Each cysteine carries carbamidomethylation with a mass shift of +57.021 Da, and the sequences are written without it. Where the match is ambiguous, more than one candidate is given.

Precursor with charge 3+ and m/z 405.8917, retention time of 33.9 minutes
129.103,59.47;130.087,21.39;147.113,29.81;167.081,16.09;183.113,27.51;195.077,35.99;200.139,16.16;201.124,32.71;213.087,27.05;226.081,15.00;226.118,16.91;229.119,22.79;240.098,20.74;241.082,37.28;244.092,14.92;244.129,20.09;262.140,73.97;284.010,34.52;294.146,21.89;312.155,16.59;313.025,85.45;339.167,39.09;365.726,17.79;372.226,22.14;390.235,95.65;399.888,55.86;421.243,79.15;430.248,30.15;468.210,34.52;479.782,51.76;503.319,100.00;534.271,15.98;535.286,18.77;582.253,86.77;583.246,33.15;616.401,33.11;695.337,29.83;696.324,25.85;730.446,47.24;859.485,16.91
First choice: QEVQ(deam)NLIKDK, probability 99%
Mass error: +2.1 ppm
Cleavages seen: 8 of 9
Protein match: Dihydropyrimidinase-related protein 3 (DPYSL3, Q14195)
Protein's organism: Homo sapiens
Measured neutral mass: 1214.653 Da
Residues whose order the peaks leave open: Q1-E2
What each peak is: 129.10 (y1-18) | 130.09 (y1-17) | 147.11 (y1) | 201.12 (EV-28 internal) | 229.12 (EV internal) | 240.10 (b2-18) | 241.08 (b2-17) | 244.09 (Q(deam)N internal) | 244.13 (y2-18) | 262.14 (y2) | 339.17 (b3-18) | 365.73 (y6(2+)) | 372.23 (y3-18) | 390.24 (y3) | 399.89 (prec-18(3+)) | 421.24 (y7-18(2+)) | 430.25 (y7(2+)) | 468.21 (b4-18) | 479.78 (y8(2+)) | 503.32 (y4) | 582.25 (b5-18) | 616.40 (y5) | 695.34 (b6-18) | 696.32 (b6-17) | 730.45 (y6) | 859.49 (y7)

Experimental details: The sample was prepared from Homo sapiens. Protease used: trypsin. Fragmented by HCD.